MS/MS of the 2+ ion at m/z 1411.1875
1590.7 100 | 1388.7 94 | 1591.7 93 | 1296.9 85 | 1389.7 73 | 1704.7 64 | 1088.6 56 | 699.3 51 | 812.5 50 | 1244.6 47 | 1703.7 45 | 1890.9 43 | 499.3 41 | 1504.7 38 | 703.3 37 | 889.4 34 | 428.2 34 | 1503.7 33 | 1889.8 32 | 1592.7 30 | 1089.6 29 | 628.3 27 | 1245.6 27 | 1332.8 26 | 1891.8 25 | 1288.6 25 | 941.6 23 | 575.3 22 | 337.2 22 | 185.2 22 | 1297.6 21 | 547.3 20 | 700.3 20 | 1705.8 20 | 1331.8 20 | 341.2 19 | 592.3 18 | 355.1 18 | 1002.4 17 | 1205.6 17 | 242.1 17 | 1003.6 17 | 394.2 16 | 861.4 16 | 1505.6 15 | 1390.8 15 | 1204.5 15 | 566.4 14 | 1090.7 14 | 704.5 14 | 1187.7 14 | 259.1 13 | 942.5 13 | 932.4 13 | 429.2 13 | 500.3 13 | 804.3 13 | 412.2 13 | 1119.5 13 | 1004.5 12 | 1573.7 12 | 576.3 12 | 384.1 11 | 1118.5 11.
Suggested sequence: SAAPGSLGYQWLSDGSGVFEIAEASGVR[Label:13C(6)15N(4)] (near certain, 99%)
Mods: a heavy SILAC label on R28
Calculated mass: 2820.3594 Da
Explained intensity: 64%
Backbone bonds with an ion: 20 of 27
From protein: Heat shock protein 75 kDa, mitochondrial (TRAP1, Q12931)
Position in protein: 221-248
Precursor neutral mass: 2820.360 Da
Fragment matches:
185.2  y1
341.2  y3
428.2  y4
499.3  y5
628.3  y6
699.3  y7
812.5  y8
941.6  y9
1088.6  y10
1187.7  y11
1244.6  y12
1388.7  y14
1503.7  y15
1590.7  y16
1703.7  y17
1889.8  y18
1119.5  y21^2
1296.9  y25^2
384.1  b5
804.3  b9
932.4  b10
1118.5  b11
1573.7  y16-NH3
566.4  b7-H2O
429.2  y4 M+1
500.3  y5 M+1
700.3  y7 M+1
942.5  y9 M+1
1089.6  y10 M+1
1245.6  y12 M+1
1389.7  y14 M+1
1591.7  y16 M+1
1890.9  y18 M+1

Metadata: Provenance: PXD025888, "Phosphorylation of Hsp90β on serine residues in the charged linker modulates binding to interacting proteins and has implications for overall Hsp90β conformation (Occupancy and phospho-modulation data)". Taxon: Homo sapiens. These spectra were measured on Orbitrap Fusion. Fragment m/z values are accurate only to about 0.5.